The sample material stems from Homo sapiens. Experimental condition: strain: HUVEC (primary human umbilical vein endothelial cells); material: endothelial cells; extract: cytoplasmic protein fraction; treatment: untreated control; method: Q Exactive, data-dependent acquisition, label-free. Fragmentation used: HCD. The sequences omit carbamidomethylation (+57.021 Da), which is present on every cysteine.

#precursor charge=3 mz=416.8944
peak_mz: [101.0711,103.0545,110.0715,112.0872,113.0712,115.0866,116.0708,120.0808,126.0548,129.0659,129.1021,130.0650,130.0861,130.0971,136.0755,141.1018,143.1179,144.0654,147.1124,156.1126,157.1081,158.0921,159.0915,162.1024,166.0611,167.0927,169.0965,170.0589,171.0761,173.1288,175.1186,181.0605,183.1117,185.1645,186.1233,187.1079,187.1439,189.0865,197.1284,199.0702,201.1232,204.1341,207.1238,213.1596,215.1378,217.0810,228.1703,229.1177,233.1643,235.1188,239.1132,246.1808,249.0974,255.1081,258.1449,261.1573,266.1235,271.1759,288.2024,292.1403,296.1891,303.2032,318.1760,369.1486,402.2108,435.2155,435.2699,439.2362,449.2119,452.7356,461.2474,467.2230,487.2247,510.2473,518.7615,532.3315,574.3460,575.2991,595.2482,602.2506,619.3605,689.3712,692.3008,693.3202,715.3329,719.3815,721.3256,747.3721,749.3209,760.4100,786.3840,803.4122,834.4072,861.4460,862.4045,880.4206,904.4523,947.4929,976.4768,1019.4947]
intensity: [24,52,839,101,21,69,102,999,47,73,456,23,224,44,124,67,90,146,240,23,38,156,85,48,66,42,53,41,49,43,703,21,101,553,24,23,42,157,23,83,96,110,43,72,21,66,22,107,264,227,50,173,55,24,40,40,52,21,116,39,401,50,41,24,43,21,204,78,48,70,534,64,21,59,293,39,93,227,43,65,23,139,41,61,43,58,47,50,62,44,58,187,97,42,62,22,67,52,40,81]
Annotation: 175.1186 -> y1; 288.2024 -> y2; 435.2699 -> y3; 296.1891 -> y4²⁺; 461.2474 -> y7²⁺; 518.7615 -> y8²⁺; 575.2991 -> y9²⁺; 213.1596 -> b2; 157.1081 -> y1-H2O; 158.0921 -> y1-NH3; 271.1759 -> y2-NH3; 574.3460 -> y4-NH3; 689.3712 -> y5-NH3; 803.4122 -> y6-NH3; 402.2108 -> y6-NH3²⁺; 452.7356 -> y7-NH3²⁺; 1019.4947 -> y8-NH3; 510.2473 -> y8-NH3²⁺; 185.1645 -> a2; 189.0865 -> internal-DT-CO; 199.0702 -> internal-DT-H2O; 201.1232 -> internal-LD-CO; 217.0810 -> internal-DT; 229.1177 -> internal-LD; 233.1643 -> internal-FL-CO; 261.1573 -> internal-FL; 487.2247 -> internal-TNDR; 112.0872 -> imm R-NH3; 120.0808 -> imm F
Rank 1: VLDTNDRFLR
Reliability: strong, 90%
PTMs: none | Formula: C54H89N17O17 | Calculated mass: 1247.6622 Da | Precursor error: -0.7 ppm | Intensity explained: 52% | Bonds covered: 7 of 9 | Precursor neutral mass: 1247.661 Da | Residues whose order the peaks leave open: T4-D6